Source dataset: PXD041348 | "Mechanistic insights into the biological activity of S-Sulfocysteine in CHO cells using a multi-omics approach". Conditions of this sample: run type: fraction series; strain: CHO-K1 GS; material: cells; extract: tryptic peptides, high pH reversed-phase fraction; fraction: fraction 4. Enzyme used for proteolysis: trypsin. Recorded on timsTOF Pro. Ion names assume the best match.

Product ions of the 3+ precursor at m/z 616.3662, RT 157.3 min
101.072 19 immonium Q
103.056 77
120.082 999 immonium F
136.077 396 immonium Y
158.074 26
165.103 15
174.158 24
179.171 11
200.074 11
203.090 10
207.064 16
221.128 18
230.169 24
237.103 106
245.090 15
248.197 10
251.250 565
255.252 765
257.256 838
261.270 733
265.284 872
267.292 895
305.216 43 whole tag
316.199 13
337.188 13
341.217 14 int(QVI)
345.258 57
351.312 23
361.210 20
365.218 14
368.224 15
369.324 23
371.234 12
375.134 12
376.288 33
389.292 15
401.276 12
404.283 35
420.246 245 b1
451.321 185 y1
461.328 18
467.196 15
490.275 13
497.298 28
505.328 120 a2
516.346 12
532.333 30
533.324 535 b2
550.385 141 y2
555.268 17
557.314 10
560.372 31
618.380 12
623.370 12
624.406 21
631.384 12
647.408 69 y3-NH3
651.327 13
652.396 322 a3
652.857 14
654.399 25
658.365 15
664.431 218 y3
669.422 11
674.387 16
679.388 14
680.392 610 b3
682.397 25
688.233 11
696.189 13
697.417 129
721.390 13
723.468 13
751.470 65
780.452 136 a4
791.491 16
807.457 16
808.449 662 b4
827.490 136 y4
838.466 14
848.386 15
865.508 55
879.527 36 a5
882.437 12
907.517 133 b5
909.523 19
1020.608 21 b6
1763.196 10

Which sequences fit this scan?
- [TMTpro]-DLFQVIYNVK[TMTpro]: very high, 99%

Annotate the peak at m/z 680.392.
The signal at m/z 680.392 is annotated b3: the first 3 residues (DLF), charge 1+.